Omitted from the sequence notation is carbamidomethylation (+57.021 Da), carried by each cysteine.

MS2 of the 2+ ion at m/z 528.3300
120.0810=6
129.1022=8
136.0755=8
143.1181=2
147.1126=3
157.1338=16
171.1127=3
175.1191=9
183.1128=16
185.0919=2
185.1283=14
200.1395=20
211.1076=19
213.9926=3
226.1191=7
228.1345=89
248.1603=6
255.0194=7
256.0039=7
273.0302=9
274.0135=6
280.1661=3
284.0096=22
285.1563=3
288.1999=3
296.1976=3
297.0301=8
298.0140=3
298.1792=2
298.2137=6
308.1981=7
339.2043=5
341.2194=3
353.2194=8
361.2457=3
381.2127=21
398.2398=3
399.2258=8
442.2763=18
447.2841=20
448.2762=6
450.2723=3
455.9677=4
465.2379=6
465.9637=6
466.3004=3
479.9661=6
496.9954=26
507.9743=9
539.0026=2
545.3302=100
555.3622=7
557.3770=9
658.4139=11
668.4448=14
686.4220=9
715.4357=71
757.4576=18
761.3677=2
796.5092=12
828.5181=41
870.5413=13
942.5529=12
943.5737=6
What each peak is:
y1-H2O	129.1022
internal IG-CO	143.1181
y1	147.1126
internal IG	171.1127
internal PS	185.0919
a2	200.1395
b2-NH3	211.1076
b2	228.1345
y2	248.1603
internal NIG	285.1563
b3	341.2194
y3	361.2457
b4-NH3	381.2127
b4	398.2398
internal PSLT	399.2258
y4	448.2762
y5	545.3302
y6	658.4139
y7	715.4357
y8	828.5181
Sequence: LNIGIPSLTK
Reliability: 0.99
Mods: none | Elemental formula: C48H86N12O14 | Precursor mass error: +6.4 ppm | Backbone bonds with an ion: 8 of 9 | From protein: Group XIIA secretory phospholipase A2 (PLA2G12A, Q9BZM1) | Protein's organism: Homo sapiens

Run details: The biological material was derived from Homo sapiens. Acquired with HCD fragmentation.